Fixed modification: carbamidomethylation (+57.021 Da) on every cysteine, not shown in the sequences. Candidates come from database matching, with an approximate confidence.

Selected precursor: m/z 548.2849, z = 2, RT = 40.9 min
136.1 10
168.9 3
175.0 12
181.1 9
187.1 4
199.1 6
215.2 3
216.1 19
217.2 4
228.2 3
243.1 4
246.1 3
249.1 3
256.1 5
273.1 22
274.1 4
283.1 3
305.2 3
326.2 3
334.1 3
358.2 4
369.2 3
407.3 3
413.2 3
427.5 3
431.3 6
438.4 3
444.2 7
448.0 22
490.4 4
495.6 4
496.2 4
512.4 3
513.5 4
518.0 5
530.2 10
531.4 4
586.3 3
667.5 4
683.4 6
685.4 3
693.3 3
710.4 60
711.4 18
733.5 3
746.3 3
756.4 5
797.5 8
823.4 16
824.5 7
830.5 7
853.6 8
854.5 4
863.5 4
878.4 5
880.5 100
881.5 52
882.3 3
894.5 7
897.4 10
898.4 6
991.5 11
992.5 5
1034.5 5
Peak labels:
880.5: y7
710.4: y5
881.5: y7 13C
273.1: b3
216.1: b2
711.4: y5 13C
823.4: y6
175.0: y1
991.5: y8-17
136.1: imm. Y
824.5: y6 13C
431.3: y3-17
199.1: b2-17
256.1: b3-17
992.5: y8-17 13C
358.2: a4
863.5: y7-17
693.3: y5-17
369.2: b4-17
Candidates, best first: {"SQGLYVCLR": 0.99}
Mods: only the fixed ones
Share of listed intensity explained: 62%
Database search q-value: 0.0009
Organism: Arabidopsis thaliana
Precursor neutral mass: 1094.555 Da
Order not fixed by the main ion series: S1-Q2, Y5-L8

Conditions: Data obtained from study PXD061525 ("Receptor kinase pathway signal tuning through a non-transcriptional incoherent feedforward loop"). Material from Arabidopsis thaliana was analysed. Sample conditions: treatment: CLE45 peptide; material: roots; dose: 20 nM; time: 3 h treatment; extract: anti-GFP immunoprecipitate, gel lane 15-250 kDa. The protease here was trypsin. Spectra were acquired on Orbitrap Fusion. Fragment tolerance: 0.5 m/z.